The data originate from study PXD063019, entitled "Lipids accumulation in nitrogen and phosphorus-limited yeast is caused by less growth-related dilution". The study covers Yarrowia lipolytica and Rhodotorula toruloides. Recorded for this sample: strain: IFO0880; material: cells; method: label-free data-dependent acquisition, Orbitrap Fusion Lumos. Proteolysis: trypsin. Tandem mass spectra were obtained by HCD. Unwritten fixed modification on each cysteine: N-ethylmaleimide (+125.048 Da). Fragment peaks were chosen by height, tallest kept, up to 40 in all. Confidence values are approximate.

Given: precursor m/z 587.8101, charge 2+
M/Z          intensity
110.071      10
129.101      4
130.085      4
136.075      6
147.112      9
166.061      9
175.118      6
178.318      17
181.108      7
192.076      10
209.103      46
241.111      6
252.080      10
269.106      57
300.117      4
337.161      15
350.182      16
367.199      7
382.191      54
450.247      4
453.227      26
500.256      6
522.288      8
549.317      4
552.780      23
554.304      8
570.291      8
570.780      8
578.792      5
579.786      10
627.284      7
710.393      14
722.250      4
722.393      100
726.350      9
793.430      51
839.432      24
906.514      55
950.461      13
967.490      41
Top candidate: MHLAPAPPGQR (99%)
Mods: none
Chemical formula: C51H83N17O13S
Bonds covered: 6 of 10
Species: Rhodotorula toruloides
Order not fixed by the main ion series: P5-A6, P7-Q10
Peak assignments:
mz,ion
110.071,H immonium
175.118,y1
241.111,a2
269.106,b2
382.191,b3
453.227,b4
522.288,y10^2
554.304,y5
722.393,y7
793.430,y8
906.514,y9
Likely co-fragmented peptide: AHQLVMEGYK/2 at m/z 588.30, with y1 147.112, b2 209.103, b3 337.161, y3 367.199, b4 450.247, b5 549.317, y5 627.284, y6 726.350, y7 839.432, y8 967.490